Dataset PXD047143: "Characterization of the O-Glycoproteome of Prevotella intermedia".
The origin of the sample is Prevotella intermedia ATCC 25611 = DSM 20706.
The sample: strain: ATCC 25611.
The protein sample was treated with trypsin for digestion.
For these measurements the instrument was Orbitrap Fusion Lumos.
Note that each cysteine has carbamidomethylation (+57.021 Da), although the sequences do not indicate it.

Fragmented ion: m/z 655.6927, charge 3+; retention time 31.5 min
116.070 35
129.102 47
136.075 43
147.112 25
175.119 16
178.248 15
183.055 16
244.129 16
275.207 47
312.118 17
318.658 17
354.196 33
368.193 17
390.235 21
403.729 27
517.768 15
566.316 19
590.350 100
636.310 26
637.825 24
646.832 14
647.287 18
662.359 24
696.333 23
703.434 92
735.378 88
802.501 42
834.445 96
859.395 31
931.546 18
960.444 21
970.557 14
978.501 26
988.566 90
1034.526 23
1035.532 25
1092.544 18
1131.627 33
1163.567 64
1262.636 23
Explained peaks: 147.112 y1 +K | 275.207 y2 +K | 390.235 y3 +D | 590.350 y5 +SI | 703.434 y6 +I | 802.501 y7 +V | 931.546 y8 +E | 988.566 y9 +G | 1131.627 y10 +E[+14.0157] | 566.316 y10++ | 636.310 b5 | 318.658 b5++ | 735.378 b6 +V | 368.193 b6++ | 834.445 b7 +V | 1034.526 b9 +E[+14.0157]G | 517.768 b9++ | 1163.567 b10 +E | 1262.636 b11 +V | 129.102 y1-H2O | 970.557 y9-H2O | 244.129 int(DK) | 1035.532 b9 isotope
Proposed peptides: {"IQEHQVVE[+14.0157]GEVISIDKK": "highly likely"}
Mods: methylation on E8
Elemental formula: C86H145N23O29
Theoretical neutral mass: 1964.0579 Da
Intensity explained: 70%
Cleavages seen: 11 of 16
Measured neutral mass: 1964.056 Da